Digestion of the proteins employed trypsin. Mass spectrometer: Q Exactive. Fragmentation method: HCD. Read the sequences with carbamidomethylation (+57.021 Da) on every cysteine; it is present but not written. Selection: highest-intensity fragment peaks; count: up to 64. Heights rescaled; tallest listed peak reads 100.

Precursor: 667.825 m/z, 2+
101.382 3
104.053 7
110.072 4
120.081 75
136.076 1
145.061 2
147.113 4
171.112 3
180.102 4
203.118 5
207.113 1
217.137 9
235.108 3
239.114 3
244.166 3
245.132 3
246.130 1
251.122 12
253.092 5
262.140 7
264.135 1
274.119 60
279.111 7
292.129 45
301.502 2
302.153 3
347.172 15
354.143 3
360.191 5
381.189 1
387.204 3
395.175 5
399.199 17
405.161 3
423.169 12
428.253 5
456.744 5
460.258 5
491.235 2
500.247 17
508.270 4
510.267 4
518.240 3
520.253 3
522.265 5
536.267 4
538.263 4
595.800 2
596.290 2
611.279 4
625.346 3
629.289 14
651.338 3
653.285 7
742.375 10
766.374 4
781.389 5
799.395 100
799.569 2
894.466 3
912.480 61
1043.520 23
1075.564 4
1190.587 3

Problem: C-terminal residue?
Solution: It is lysine (K).

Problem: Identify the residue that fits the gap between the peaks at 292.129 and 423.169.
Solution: Between the peaks lies a gap of 131.040, matching methionine (M), for which the residue mass is 131.040.

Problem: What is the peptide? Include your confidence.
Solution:
#1 GSFMLGLETHDK - 99%

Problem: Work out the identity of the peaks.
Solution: 104.053 -> M immonium | 110.072 -> H immonium | 120.081 -> F immonium | 145.061 -> b2+ | 147.113 -> y1+ | 171.112 -> int(LG) | 207.113 -> int(SF-CO) | 217.137 -> int(ML-CO) | 235.108 -> int(SF) | 239.114 -> int(TH) | 245.132 -> int(ML) | 253.092 -> int(HD) | 262.140 -> y2+ | 264.135 -> a3+ | 274.119 -> b3-H2O+ | 292.129 -> b3+ | 302.153 -> int(MLG) | 354.143 -> int(THD) | 381.189 -> y3-H2O+ | 395.175 -> a4+ | 399.199 -> y3+ | 405.161 -> b4-H2O+ | 423.169 -> b4+ | 456.744 -> y8++ | 500.247 -> y4+ | 518.240 -> b5-H2O+ | 522.265 -> y9++ | 595.800 -> y10++ | 611.279 -> y5-H2O+ | 629.289 -> y5+ | 742.375 -> y6+ | 781.389 -> y7-H2O+ | 799.395 -> y7+ | 894.466 -> y8-H2O+ | 912.480 -> y8+ | 1043.520 -> y9+ | 1190.587 -> y10+

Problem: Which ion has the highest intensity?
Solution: At m/z 799.395: y7+, corresponding to the last 7 residues (GLETHDK), charge 1+.

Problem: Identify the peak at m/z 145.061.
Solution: That peak, m/z 145.061, is b2+: the first 2 residues (GS), charge 1+.